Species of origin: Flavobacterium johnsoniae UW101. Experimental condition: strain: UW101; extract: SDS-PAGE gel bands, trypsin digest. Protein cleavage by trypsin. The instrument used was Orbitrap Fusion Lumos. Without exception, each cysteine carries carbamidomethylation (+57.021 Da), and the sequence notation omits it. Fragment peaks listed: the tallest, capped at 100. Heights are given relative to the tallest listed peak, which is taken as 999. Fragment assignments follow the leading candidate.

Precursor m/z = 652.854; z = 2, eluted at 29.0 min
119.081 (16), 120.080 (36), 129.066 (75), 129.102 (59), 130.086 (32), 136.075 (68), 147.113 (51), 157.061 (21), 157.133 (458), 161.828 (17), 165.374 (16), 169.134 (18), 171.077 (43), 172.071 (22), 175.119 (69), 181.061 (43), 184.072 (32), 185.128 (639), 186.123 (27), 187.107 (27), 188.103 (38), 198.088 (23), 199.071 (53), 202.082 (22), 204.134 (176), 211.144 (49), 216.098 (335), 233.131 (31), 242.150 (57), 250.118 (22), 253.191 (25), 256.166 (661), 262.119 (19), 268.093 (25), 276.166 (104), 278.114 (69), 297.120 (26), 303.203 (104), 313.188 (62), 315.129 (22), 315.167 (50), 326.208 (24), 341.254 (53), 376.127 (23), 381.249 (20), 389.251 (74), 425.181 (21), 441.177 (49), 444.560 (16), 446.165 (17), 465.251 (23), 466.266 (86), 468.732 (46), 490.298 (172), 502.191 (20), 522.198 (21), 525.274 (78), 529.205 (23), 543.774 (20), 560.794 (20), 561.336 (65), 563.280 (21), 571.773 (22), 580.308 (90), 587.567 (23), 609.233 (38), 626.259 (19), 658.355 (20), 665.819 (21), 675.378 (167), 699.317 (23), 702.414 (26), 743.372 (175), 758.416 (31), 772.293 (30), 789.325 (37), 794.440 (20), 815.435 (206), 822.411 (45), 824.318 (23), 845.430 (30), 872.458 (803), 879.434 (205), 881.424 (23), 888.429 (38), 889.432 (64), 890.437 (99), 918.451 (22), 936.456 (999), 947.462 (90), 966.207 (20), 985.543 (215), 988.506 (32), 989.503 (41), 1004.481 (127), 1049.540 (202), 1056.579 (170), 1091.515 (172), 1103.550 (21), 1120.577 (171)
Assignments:
157.133  a2
175.119  y1
185.128  b2
242.150  int(ALG)
256.166  b3
276.166  y2
376.127  int(GGM[Oxidation]N)
389.251  y3
468.732  y9^2+
490.298  y4
525.274  y10^2+
560.794  y11^2+
561.336  y5
658.355  y6-17
675.378  y6
758.416  y7-64
815.435  y8-64
822.411  y7
872.458  y9-64
879.434  y8
918.451  y9-18
936.456  y9
985.543  y10-64
1049.540  y10
1056.579  y11-64
1103.550  y11-17
1120.577  y11
ID: ALALGGM[Oxidation]NATLTR
Assignment confidence: near certain
PTMs: oxidation on M7; Chemical formula: C54H97N17O18S; Calculated mass: 1303.6918 Da; Backbone bonds with an ion: 11 of 12; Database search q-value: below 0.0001; Source protein: Proprotein convertase, P (Fjoh_0798, A5FLU4); Observed mass: 1303.693 Da; Residues whose order the peaks leave open: A1-L2